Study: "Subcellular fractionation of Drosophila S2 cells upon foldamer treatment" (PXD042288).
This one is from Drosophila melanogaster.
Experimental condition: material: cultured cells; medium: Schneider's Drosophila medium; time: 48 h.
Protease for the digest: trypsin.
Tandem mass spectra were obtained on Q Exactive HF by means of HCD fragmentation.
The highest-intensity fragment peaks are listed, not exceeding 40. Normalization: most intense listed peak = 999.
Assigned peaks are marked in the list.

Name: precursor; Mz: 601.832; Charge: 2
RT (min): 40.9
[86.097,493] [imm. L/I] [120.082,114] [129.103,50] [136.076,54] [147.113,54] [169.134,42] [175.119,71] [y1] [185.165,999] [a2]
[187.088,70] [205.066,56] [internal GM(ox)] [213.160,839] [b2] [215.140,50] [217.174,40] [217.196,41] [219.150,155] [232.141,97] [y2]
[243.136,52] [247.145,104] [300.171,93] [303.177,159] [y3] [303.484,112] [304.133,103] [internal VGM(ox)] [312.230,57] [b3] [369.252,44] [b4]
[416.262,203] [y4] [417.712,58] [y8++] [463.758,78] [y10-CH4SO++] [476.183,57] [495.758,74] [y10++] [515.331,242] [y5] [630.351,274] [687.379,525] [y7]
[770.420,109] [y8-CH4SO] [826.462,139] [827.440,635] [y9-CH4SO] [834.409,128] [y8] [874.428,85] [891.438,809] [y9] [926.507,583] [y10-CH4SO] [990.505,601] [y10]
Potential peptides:
- VIVGM(ox)GDVLAGR - 0.99
PTMs: oxidation on M5
Theoretical neutral mass: 1201.6489 Da
Intensity explained: 81%
Cleavages seen: 9 of 11
Protein: Adenylyltransferase and sulfurtransferase MOCS3 (Mocs3, Q9VLJ8)
Location: 272-283
Order not shown by the fragments: V1-I2, G6-D7